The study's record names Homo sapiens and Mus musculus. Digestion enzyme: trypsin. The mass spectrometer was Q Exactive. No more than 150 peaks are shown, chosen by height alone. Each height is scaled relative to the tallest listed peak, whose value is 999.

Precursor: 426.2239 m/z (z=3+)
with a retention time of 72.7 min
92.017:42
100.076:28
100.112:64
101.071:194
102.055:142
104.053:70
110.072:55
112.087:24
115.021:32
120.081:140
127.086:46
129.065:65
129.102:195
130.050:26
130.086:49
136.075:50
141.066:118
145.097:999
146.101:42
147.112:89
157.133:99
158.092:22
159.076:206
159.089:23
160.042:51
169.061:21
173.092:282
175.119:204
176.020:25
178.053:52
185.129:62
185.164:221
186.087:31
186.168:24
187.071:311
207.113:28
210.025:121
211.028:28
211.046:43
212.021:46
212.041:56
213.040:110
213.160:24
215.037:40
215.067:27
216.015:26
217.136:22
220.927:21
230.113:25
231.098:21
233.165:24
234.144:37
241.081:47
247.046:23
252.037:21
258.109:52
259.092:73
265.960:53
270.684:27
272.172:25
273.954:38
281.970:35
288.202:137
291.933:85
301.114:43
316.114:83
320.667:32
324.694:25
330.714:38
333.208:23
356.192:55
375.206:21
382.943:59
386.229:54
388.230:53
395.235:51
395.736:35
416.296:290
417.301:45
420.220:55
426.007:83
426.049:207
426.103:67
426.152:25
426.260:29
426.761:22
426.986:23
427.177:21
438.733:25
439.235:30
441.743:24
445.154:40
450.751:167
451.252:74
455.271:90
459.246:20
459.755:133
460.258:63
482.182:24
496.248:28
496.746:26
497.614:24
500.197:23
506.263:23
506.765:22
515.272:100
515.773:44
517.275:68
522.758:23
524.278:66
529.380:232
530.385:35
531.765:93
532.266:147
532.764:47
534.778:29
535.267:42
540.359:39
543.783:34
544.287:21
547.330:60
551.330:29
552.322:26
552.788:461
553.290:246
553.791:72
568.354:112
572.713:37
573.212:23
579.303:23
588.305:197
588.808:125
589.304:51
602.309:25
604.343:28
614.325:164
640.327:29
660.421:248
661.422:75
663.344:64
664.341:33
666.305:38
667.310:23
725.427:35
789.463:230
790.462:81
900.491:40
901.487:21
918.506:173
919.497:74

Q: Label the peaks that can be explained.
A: 175.12 = y(1) +R, 288.20 = y(2) +I, 416.30 = y(3) +K, 529.38 = y(4) +I, 660.42 = y(5) +M, 330.71 = y(5) 2+, 789.46 = y(6) +E, 395.24 = y(6) 2+, 918.51 = y(7) +E, 459.76 = y(7) 2+, 524.28 = y(8) 2+ +E, 552.79 = y(9) 2+ +G, 588.31 = y(10) 2+ +A, 173.09 = b(2) +TA, 230.11 = b(3) +G, 158.09 = y(1)-NH3, 386.23 = y(6)-H2O 2+, 900.49 = y(7)-H2O, 450.75 = y(7)-H2O 2+, 515.27 = y(8)-H2O 2+, 543.78 = y(9)-H2O 2+, 579.30 = y(10)-H2O 2+, 145.10 = a(2), 420.22 = p-H2O 3+, 101.07 = internal-AG-CO, 129.07 = internal-AG, 159.08 = internal-GE-CO, 169.06 = internal-GE-H2O, 187.07 = internal-GE, 231.10 = internal-EE-CO, 241.08 = internal-EE-H2O, 258.11 = internal-AGE, 259.09 = internal-EE, 316.11 = internal-GEE, 445.15 = internal-GEEE, 102.06 = E immonium, 104.05 = M immonium, 112.09 = R-NH3 immonium, 146.10 = a(2) isotope, 395.74 = y(6) 2+ isotope, 417.30 = y(3) isotope, 451.25 = y(7)-H2O 2+ isotope, 460.26 = y(7) 2+ isotope, 515.77 = y(8)-H2O 2+ isotope, 530.39 = y(4) isotope, 544.29 = y(9)-H2O 2+ isotope, 553.29 = y(9) 2+ isotope, 553.79 = y(9) 2+ 2nd isotope, 588.81 = y(10) 2+ isotope, 589.30 = y(10) 2+ 2nd isotope, 661.42 = y(5) isotope, 790.46 = y(6) isotope, 901.49 = y(7)-H2O isotope

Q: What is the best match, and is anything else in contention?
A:
  TAGEEEMIKIR: 0.99
Probably co-isolated: ANIRLPPEVNR (3+, m/z 426.91): 186.09 = b(2), 388.23 = y(3), 455.27 = b(4), 517.28 = y(4), 568.35 = b(5), 614.33 = y(5)